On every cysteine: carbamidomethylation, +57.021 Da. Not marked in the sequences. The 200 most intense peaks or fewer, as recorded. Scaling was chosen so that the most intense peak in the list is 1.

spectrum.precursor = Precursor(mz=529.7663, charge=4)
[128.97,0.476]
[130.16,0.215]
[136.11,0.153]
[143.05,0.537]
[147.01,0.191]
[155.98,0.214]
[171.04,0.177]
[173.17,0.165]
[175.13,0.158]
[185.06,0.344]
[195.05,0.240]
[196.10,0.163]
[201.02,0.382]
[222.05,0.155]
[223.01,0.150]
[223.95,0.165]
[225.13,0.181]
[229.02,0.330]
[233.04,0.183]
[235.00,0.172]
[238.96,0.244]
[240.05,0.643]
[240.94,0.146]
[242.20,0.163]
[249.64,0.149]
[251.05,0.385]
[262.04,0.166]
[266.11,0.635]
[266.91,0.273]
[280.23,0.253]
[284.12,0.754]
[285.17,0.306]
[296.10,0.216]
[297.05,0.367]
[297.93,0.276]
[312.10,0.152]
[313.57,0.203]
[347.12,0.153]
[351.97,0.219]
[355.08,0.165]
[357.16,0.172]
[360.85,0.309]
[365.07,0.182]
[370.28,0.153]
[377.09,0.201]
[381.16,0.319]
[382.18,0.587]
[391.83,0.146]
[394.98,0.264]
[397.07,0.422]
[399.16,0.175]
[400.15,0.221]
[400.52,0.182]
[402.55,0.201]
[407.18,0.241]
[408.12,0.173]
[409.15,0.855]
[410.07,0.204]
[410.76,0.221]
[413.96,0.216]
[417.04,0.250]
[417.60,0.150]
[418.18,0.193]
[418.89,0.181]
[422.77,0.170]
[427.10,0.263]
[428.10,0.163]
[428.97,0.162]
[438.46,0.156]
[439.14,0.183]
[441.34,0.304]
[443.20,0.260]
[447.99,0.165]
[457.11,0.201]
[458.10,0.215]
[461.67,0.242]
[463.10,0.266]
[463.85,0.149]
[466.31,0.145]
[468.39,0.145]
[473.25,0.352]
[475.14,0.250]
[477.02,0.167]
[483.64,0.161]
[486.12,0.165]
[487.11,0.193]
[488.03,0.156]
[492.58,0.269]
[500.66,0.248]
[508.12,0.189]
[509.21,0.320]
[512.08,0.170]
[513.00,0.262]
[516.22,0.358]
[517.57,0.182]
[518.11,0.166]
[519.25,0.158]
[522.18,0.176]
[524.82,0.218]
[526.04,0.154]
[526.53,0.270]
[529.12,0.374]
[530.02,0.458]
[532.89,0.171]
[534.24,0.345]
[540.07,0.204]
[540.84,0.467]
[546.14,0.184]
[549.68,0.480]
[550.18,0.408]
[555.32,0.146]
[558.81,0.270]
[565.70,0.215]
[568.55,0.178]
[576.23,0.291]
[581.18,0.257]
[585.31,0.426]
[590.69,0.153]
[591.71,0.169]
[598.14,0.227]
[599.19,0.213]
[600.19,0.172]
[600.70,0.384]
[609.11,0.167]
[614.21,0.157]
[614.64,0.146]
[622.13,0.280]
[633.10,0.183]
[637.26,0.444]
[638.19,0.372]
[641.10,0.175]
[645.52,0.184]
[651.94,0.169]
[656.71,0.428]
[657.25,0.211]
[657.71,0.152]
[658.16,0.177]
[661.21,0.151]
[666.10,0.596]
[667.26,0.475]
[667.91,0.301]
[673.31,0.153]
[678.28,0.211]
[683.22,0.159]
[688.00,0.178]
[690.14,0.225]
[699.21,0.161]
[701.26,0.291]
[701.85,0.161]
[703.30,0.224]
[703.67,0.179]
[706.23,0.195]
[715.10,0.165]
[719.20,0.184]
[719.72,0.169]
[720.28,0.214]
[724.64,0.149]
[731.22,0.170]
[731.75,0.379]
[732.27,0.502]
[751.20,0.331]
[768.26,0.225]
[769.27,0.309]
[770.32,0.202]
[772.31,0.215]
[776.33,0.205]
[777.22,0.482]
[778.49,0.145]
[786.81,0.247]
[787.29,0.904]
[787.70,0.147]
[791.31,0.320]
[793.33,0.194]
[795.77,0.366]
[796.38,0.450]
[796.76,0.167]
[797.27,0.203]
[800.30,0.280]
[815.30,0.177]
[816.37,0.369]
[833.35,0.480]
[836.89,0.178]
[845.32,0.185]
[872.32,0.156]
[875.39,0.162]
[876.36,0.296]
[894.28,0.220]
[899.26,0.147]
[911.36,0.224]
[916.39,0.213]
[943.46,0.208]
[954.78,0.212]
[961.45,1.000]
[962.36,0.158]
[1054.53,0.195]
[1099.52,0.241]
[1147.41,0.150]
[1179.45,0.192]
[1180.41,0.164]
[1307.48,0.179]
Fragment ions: 147.01 y1 +K, 284.12 y2 +H, 397.07 y3 +L, 534.24 y4 +H, 791.31 y6 +EQ, 961.45 y8 +GL, 549.68 y9²⁺ +H, 600.70 y10²⁺ +T, 666.10 y11²⁺ +M, 731.75 y12²⁺ +M, 796.38 y13²⁺ +E, 845.32 y14²⁺ +V, 427.10 b4, 266.11 y2-H2O, 516.22 y4-H2O, 229.02 a2, 128.97 y1-H2O or b2²⁺, 962.36 y8 13C
Peptide: QQGIVEMMTHGLEQHLHK
Confidence: almost certain, 99%
Could also be: -
Molecular formula: C90H146N28O27S2
Monoisotopic mass: 2115.0354 Da
Mass error: +0.3 ppm
Bonds covered: 12 of 17
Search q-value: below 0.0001
Neutral mass: 2115.036 Da

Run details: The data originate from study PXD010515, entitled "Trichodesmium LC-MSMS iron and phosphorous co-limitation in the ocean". organism=Trichodesmium erythraeum IMS101. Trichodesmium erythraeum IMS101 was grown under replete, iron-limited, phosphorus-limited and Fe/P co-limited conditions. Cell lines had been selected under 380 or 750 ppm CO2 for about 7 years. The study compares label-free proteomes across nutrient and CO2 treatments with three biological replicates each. Sample details: strain: IMS101. Proteins were digested with trypsin. The spectra were recorded on Orbitrap Fusion. Fragments were measured at unit resolution, so match them within 0.5 m/z.